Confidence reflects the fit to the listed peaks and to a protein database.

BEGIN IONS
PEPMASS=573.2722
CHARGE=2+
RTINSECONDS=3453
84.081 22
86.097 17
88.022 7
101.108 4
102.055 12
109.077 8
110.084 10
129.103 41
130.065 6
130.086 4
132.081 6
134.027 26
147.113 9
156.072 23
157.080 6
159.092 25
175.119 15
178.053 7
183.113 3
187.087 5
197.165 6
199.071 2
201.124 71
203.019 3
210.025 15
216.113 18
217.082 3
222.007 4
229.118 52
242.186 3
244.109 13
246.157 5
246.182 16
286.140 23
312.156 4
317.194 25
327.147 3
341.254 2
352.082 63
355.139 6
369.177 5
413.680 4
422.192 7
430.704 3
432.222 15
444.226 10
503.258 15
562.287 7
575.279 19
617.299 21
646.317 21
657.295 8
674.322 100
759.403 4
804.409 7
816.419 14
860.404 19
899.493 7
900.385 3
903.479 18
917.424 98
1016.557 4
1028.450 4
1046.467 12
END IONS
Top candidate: VEGWGNADAAR [99%]
Modified residues: none
Calculated mass: 1144.5261 Da
Mass error: +3.2 ppm
Matched intensity: 55%
Bonds covered: 10 of 10
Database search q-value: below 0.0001
Protein: Inorganic pyrophosphatase (ppa, Q9HWZ6)
Position in protein: 153-163
Species: Pseudomonas aeruginosa
Neutral mass: 1144.530 Da
Annotated peaks:
175.119 → y1 +R
246.157 → y2 +A
317.194 → y3 +A
432.222 → y4 +D
503.258 → y5 +A
617.299 → y6 +N
674.322 → y7 +G
860.404 → y8 +W
430.704 → y8(2+)
917.424 → y9 +G
1046.467 → y10 +E
229.118 → b2 +VE
286.140 → b3 +G
900.385 → b9
657.295 → y7-17
422.192 → y8-17(2+)
1028.450 → y10-18
201.124 → a2
216.113 → internal GW-28
244.109 → internal GW
102.055 → Imm-E
159.092 → Imm-W

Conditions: The sample is from Pseudomonas aeruginosa PAO1. For digestion, trypsin was used. Run on Q Exactive.